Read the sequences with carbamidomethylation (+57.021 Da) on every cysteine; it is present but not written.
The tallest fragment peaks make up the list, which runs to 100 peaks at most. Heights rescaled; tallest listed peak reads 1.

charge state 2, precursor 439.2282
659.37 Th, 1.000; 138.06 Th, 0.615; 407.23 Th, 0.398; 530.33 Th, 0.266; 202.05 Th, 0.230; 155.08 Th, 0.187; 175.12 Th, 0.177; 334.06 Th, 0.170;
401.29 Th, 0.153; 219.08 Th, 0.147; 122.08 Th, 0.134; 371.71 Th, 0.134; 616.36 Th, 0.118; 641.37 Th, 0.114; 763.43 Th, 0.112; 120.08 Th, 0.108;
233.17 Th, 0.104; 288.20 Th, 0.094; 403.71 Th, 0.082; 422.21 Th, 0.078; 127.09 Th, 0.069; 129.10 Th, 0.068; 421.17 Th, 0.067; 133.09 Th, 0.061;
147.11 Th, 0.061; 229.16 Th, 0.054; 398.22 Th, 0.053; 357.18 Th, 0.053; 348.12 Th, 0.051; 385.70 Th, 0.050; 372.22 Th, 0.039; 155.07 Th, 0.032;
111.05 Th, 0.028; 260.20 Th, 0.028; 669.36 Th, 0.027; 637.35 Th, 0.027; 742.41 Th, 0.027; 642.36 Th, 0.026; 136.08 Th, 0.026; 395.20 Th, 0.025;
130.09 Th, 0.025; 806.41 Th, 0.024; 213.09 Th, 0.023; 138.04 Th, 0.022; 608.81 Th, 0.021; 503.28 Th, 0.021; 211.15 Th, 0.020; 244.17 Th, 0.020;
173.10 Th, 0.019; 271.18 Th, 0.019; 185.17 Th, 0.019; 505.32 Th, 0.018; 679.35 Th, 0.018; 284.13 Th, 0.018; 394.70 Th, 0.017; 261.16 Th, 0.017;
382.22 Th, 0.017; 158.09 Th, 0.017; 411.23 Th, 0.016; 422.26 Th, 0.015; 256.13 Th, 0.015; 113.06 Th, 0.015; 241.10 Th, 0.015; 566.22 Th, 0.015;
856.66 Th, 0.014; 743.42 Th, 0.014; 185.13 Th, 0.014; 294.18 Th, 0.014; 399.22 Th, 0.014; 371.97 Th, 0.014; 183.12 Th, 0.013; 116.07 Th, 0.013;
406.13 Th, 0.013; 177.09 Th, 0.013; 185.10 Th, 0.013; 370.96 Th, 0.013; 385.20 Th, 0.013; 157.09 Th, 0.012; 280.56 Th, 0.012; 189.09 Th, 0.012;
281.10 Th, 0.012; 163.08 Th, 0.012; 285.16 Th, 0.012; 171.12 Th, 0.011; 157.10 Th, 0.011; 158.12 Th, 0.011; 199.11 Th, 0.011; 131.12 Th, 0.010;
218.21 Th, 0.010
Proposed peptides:
1. AM[+15.9949]EEILR [firm]
Modifications: oxidation on M2
Calculated mass: 876.4375 Da
Precursor error: +4.9 ppm
Matched intensity: 49%
Cleavages seen: 6 of 6
Protein match: Rab GTPase-activating protein 1-like (RABGAP1L, Q5R372)
Protein's organism: Homo sapiens
Peaks accounted for: 155.08 is b(2)-CH4SO | 158.09 is y(1)-NH3 | 175.12 is y(1) | 219.08 is b(2) | 271.18 is y(2)-NH3 | 284.13 is b(3)-CH4SO | 288.20 is y(2) | 348.12 is b(3) | 371.71 is y(6)-CH4SO++ | 394.70 is y(6)-H2O++ | 401.29 is y(3) | 403.71 is y(6)++ | 406.13 is internal M[+15.9949]EE | 407.23 is precursor-CH4SO++ | 530.33 is y(4) | 641.37 is y(5)-H2O | 659.37 is y(5) | 742.41 is y(6)-CH4SO | 806.41 is y(6)

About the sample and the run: The sample analysed here came from Homo sapiens. The peptides result from digestion with trypsin. Method used for fragmentation: HCD.